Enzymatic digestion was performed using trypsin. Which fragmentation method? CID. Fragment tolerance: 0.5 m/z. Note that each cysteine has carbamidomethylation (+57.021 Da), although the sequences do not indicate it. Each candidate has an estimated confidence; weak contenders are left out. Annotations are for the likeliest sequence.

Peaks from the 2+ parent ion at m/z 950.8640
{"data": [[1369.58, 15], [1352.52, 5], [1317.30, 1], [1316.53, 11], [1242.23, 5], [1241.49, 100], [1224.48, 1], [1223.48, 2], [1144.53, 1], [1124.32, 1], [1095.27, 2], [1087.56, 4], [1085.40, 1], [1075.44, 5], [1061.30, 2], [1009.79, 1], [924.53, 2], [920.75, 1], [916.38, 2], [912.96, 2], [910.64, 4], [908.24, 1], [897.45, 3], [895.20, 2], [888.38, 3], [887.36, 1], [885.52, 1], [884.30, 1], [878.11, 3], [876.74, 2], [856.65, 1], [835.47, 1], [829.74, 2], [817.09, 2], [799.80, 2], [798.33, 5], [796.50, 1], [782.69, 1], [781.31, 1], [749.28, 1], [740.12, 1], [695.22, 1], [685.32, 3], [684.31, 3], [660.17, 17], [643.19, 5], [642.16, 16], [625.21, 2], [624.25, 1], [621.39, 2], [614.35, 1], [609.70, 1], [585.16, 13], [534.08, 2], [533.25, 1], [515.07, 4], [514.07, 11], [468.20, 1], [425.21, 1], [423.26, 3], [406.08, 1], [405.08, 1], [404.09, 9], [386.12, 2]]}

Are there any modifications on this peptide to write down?
Yes, it carries formylation on the N-terminus.

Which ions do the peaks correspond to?
mz,ion
585.16,y(4)
684.31,y(5)
798.33,y(6)
1087.56,y(8)
1241.49,y(10)
1369.58,y(11)
799.80,y(13)++
404.09,b(3)
660.17,b(5)
1316.53,b(11)
1352.52,y(11)-NH3
386.12,b(3)-H2O
514.07,b(4)-H2O
642.16,b(5)-H2O
1075.44,a(9)
405.08,b(3) M+1

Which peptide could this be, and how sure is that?
1) [+27.9949]-CNTQQPGCENVCYDK - high

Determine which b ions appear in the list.
b3, b5 and b11.

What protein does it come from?
Gap junction alpha-1 protein (Gja1, P23242, Mus musculus), residues 54 to 68 (shared; other genes: 1).